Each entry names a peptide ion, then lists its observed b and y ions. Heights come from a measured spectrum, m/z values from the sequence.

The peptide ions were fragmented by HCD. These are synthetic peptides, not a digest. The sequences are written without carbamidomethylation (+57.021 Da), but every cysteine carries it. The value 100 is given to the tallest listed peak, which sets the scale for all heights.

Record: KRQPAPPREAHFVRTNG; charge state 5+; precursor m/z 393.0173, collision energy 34
143.11   7% b2^2+; 190.08   2% y2; 207.13   3% b3^2+; 255.66   11% b4^2+; 285.20   10% b2
291.13   4% y3; 291.18   21% b5^2+; 339.71   4% b6^2+; 347.19   8% y6^2+; 354.21   3% b9^3+
377.88   5% b10^3+; 413.26   5% b3; 415.72   10% y7^2+; 423.57   8% b11^3+; 428.56   7% y11^3+
447.23   65% y4; 451.24   8% y8^2+; 460.91   74% y12^3+; 484.59   10% y13^3+; 516.94   4% y14^3+
530.80   12% b9^2+; 546.30   100% y5; 566.32   37% b10^2+; 581.35   5% b5; 593.81   5% y10^2+
634.85   16% b11^2+; 642.33   63% y11^2+; 690.86   45% y12^2+; 693.37   62% y6; 726.38   19% y13^2+
830.43   4% y7

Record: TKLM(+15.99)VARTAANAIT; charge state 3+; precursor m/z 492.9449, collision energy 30
120.07   43% y1; 230.15   8% b2; 233.15   3% y2; 343.23   3% b3; 494.28   1% y10^2+
494.78   6% b9^2+; 530.30   20% b10^2+; 587.32   100% b11^2+; 622.84   89% b12^2+; 624.34   1% y12^2+
679.38   5% b13^2+; 688.39   2% y13^2+; 988.56   2% b9; 1059.60   2% b10; 1244.68   4% b12

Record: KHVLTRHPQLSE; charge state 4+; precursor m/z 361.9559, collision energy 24
148.06   22% y1; 235.09   6% y2; 266.16   4% b2; 291.51   4% b7^3+; 323.86   8% b8^3+
366.55   66% b9^3+; 404.24   28% b10^3+; 433.25   31% b11^3+; 436.76   32% b7^2+; 549.32   100% b9^2+
605.86   23% b10^2+

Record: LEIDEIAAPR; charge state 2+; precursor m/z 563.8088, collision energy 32
175.12   10% y1; 243.13   92% b2; 272.17   18% y2; 343.21   21% y3; 356.22   4% b3
414.25   57% y4; 442.75   2% y8^2+; 471.24   8% b4; 527.33   39% y5; 600.29   4% b5
656.37   50% y6; 771.40   86% y7; 884.48   100% y8; 1013.53   19% y9

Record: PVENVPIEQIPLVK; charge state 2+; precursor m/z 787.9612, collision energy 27
147.11   8% y1; 197.13   22% b2; 246.18   5% y2; 326.17   24% b3; 440.21   35% b4
456.32   35% y4; 518.82   5% y9^2+; 539.28   66% b5; 569.40   2% y5; 636.34   2% b6
697.46   3% y6; 826.50   4% y7; 939.59   3% y8; 1006.52   4% b9; 1036.64   100% y9
1119.60   5% b10; 1135.71   4% y10; 1249.75   5% y11; 1378.79   10% y12

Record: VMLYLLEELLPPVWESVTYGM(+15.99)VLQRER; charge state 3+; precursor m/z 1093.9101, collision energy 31
175.12   10% y1; 231.12   15% b2; 344.20   18% b3; 507.26   12% b4; 620.35   14% b5
701.41   2% y5; 727.87   1% y12^2+; 733.43   9% b6; 862.47   9% b7; 991.52   24% b8
1032.02   100% y17^2+; 1088.56   29% y18^2+; 1104.60   9% b9; 1145.11   14% y19^2+; 1209.63   13% y20^2+
1217.69   1% b10; 1274.15   13% y21^2+; 1330.69   8% y22^2+; 1387.23   2% y23^2+